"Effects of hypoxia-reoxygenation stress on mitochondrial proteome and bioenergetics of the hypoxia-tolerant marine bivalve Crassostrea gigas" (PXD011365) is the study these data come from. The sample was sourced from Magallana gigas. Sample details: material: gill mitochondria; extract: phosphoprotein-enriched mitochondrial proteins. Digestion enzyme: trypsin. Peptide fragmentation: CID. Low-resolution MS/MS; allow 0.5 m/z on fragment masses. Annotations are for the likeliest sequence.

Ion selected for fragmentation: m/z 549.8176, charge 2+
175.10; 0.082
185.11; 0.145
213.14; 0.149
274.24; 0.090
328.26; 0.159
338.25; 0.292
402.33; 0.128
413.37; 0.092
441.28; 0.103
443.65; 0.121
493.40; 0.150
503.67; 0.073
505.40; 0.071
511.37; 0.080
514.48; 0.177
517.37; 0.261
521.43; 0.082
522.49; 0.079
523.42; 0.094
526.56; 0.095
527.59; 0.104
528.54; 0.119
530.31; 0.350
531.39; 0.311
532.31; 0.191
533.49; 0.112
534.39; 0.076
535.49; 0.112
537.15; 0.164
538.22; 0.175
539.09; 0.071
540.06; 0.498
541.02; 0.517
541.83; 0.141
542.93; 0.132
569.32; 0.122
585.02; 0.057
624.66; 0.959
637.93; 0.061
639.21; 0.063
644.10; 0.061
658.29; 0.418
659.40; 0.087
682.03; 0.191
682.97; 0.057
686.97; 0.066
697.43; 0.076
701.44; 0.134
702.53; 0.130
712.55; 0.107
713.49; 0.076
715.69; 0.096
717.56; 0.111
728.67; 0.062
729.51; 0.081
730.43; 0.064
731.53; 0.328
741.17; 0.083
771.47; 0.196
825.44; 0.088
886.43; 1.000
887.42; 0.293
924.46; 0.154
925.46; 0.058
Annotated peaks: {"175.10": "y1 +R", "274.24": "y2 +V", "402.33": "y3 +Q", "530.31": "y4 +Q", "658.29": "y5 +Q", "771.47": "y6 +L", "886.43": "y7 +D", "493.40": "y8++ +V", "213.14": "b2 +IV", "328.26": "b3 +D", "441.28": "b4 +L", "569.32": "b5 +Q", "697.43": "b6 +Q", "825.44": "b7 +Q", "924.46": "b8 +V", "185.11": "a2", "541.02": "prec-H2O++", "659.40": "y5 isotope", "887.42": "y7 isotope", "925.46": "b8 isotope"}
Assignment: IVDLQQQVR
Conf.: very strong, 99%
Elemental formula: C47H83N15O15; Precursor mass error: +1.2 ppm; Intensity explained: 40%; Bonds covered: 8 of 8; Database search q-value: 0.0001; Observed mass: 1097.621 Da; Stretches of unproven order: none